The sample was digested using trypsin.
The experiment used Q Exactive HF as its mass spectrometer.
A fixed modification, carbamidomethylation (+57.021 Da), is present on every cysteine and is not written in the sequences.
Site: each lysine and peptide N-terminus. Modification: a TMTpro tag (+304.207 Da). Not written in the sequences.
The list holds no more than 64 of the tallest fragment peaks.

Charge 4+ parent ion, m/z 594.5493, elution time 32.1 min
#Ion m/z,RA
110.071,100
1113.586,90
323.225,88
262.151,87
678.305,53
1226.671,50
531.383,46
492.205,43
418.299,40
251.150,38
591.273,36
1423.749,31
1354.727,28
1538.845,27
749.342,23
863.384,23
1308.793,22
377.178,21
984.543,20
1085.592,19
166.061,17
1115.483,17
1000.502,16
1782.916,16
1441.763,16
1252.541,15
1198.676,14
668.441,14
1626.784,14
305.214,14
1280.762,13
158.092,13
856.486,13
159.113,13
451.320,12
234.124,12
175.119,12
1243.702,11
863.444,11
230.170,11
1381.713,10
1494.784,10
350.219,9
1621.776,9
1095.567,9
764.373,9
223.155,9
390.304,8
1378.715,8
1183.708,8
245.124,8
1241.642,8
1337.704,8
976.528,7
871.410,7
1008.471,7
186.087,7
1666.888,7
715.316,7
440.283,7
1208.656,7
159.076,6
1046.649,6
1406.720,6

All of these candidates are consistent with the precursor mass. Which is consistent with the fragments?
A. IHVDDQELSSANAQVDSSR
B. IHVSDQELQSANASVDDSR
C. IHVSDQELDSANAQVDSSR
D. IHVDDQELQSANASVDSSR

It is B, IHVSDQELQSANASVDDSR.

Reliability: 0.99
Labelled peaks: {"y1": 175.119, "y2": 262.151, "y3": 377.178, "y4": 492.205, "y5": 591.273, "y6": 678.305, "y7": 749.342, "y8": 863.384, "b1": 418.299, "b5": 856.486, "b6": 984.543, "b7": 1113.586, "b8": 1226.671, "b9": 1354.727, "b10": 1441.763, "y1-NH3": 158.092, "y2-NH3": 245.124, "b7-H2O": 1095.567, "b8-H2O": 1208.656, "b9-NH3": 1337.704, "b10-H2O": 1423.749, "b11-H2O": 1494.784, "a1": 390.304, "a7": 1085.592, "a8": 1198.676, "SA internal": 159.076, "AN internal": 186.087, "immonium H": 110.071, "intact tag": 305.214}